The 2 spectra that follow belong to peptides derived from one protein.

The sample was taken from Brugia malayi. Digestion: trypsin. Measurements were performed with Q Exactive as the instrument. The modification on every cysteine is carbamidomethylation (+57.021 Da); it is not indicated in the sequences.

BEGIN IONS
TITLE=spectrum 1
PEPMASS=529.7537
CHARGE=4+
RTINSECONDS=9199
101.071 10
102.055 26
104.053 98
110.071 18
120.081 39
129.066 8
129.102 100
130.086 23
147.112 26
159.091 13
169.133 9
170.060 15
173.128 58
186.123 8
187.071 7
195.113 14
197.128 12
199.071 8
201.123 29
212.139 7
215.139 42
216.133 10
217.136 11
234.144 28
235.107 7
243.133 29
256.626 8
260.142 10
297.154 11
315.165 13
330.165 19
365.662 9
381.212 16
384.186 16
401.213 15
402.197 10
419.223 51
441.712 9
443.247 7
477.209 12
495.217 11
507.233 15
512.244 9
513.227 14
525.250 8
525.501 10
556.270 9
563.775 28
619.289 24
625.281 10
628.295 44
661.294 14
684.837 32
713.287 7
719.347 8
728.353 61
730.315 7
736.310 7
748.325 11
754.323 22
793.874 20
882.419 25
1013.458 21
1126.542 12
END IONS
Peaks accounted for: 147.112 [y1]; 234.144 [y2]; 381.212 [y3]; 625.281 [y5]; 754.323 [y6]; 882.419 [y7]; 441.712 [y7(2+)]; 1013.458 [y8]; 507.233 [y8(2+)]; 1126.542 [y9]; 563.775 [y9(2+)]; 628.295 [y10(2+)]; 684.837 [y11(2+)]; 728.353 [y12(2+)]; 793.874 [y13(2+)]; 186.123 [b2]; 315.165 [b3]; 402.197 [b4]; 661.294 [b6]; 748.325 [b7]; 129.102 [y1-18]; 130.086 [y1-17]; 216.133 [y2-18]; 736.310 [y6-18]; 619.289 [y10-18(2+)]; 719.347 [y12-18(2+)]; 297.154 [b3-18]; 384.186 [b4-18]; 512.244 [b5-18]; 513.227 [b5-17]; 256.626 [b5-18(2+)]; 730.315 [b7-18]; 365.662 [b7-18(2+)]; 525.250 [prec-18(4+)]; 525.501 [prec-17(4+)]; 173.128 [internal SL-28]; 187.071 [internal GE]; 201.123 [internal SL]; 215.139 [internal LE-28]; 235.107 [internal FS]; 243.133 [internal LE]; 260.142 [internal MK]; 330.165 [internal SLE]; 443.247 [internal SLEI]; 101.071 [imm. Q]; 102.055 [imm. E]; 104.053 [imm. M]; 120.081 [imm. F]
Match: KGESQMSLEIMKEEDFSK (confidence 99%)

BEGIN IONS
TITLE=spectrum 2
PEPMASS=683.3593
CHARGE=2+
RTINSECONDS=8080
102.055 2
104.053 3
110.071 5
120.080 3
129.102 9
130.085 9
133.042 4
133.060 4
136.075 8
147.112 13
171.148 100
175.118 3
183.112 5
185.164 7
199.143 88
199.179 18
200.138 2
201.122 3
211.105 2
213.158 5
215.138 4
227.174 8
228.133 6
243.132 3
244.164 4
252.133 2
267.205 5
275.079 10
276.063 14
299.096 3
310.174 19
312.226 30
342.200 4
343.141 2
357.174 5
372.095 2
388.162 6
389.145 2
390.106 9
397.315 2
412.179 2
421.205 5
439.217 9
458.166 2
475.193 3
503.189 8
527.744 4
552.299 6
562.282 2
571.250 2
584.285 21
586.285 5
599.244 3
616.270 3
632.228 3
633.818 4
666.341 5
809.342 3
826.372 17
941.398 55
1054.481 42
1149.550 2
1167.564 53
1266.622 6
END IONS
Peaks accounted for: 147.112 [y1]; 310.174 [y2]; 439.217 [y3]; 552.299 [y4]; 666.341 [y5]; 826.372 [y6]; 941.398 [y7]; 1054.481 [y8]; 527.744 [y8(2+)]; 1167.564 [y9]; 584.285 [y9(2+)]; 1266.622 [y10]; 633.818 [y10(2+)]; 199.143 [b2]; 312.226 [b3]; 129.102 [y1-18]; 130.085 [y1-17]; 421.205 [y3-18]; 809.342 [y6-17]; 1149.550 [y9-18]; 171.148 [a2]; 185.164 [internal VL-28]; 199.179 [internal LL-28]; 200.138 [internal NL-28]; 213.158 [internal VL]; 215.138 [internal LE-28]; 227.174 [internal LL]; 228.133 [internal NL]; 243.132 [internal LE]; 275.079 [internal CN]; 276.063 [internal DC]; 342.200 [internal LLD]; 357.174 [internal NLE]; 388.162 [internal CNL]; 389.145 [internal LDC]; 390.106 [internal DCN]; 503.189 [internal LDCN]; 102.055 [imm. E]; 133.042 [imm. C(cam)]; 136.075 [imm. Y]
Match: VVLLDCNLEYK (confidence 99%)

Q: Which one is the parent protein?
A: T-complex protein 1 subunit gamma (bma-cct-3, A0A0K0IYP4).

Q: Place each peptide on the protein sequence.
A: VVLLDCNLEYK (242-252), KGESQMSLEIMKEEDFSK (253-270).

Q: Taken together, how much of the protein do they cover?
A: 29 of the 547 residues, or 5%.